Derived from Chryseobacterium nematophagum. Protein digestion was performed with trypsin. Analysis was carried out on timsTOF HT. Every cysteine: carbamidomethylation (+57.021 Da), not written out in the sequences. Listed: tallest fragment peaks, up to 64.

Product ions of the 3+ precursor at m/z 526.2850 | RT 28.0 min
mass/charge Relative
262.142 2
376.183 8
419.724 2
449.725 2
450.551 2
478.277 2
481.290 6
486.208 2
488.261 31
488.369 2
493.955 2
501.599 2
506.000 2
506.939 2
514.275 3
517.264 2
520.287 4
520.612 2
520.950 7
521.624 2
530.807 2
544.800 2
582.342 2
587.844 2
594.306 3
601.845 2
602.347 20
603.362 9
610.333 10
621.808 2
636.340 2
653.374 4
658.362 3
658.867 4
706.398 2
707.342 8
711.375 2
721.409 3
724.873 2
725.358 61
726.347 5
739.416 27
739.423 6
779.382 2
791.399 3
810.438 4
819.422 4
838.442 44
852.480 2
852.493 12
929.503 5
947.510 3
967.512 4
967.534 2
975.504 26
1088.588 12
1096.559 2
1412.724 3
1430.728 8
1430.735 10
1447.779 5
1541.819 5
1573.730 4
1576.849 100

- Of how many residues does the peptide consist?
  It has 13 residues.

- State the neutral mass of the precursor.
  1575.833 Da, the result of (m/z minus 1.00728) times 3.

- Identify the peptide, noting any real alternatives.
  RPVQEDLHLINDK
Est. probability: 0.99

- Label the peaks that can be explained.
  {"y2": 262.14, "y3": 376.18, "b7^2": 419.72, "int HLIN": 478.28, "b4": 481.29, "b8^2": 488.26, "parent-H2O^3": 520.29, "parent-NH3^3": 520.61, "b9^2": 544.80, "y5": 602.35, "b5": 610.33, "b11^2": 658.36, "b11^2 13C": 658.87, "b6-H2O": 707.34, "y6-H2O": 721.41, "b6": 725.36, "y6": 739.42, "b7": 838.44, "y7": 852.49, "a8": 947.51, "y8": 967.51, "b8": 975.50, "b9": 1088.59, "y9": 1096.56, "b12-H2O": 1412.72, "b12": 1430.74, "parent": 1576.85}